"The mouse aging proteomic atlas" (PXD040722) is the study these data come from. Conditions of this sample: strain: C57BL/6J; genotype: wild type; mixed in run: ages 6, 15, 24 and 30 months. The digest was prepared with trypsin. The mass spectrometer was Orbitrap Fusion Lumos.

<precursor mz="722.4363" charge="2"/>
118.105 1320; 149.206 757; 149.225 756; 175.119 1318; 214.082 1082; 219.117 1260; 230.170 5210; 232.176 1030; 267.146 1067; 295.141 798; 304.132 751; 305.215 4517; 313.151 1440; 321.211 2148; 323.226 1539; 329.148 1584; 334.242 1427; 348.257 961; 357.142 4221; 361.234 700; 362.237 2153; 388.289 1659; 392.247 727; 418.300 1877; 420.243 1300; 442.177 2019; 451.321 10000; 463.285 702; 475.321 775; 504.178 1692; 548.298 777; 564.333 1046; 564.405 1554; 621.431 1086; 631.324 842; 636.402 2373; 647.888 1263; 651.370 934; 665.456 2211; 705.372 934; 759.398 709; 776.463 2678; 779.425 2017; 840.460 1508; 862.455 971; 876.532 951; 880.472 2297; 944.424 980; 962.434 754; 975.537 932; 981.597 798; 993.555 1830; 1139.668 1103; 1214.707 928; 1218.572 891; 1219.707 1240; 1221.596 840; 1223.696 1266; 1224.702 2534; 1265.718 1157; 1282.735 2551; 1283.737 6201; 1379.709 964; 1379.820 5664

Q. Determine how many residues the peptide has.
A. Its length is 8 residues.

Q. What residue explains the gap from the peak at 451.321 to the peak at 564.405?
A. The match is leucine or isoleucine (L/I): gap 113.084, residue mass 113.084.

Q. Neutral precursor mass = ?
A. Evaluating 2 × (m/z − 1.00728) gives 1442.858 Da.

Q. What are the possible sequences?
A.
1) (tmtpro)-GTTSQTIK(tmtpro) - almost certain

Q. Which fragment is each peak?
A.
ion	m/z
y1	451.321
tag ion	305.215
b6	880.472
y3	665.456
b1	362.237
b5	779.425
b7	993.555
y2	564.405
a1	334.242
b3	564.333
b6-18	862.455
b4	651.370
y6	981.597
b2	463.285

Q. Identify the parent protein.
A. Phosphatidylinositol 4,5-bisphosphate 3-kinase catalytic subunit gamma isoform (Pik3cg, Q9JHG7), residues 227 to 234.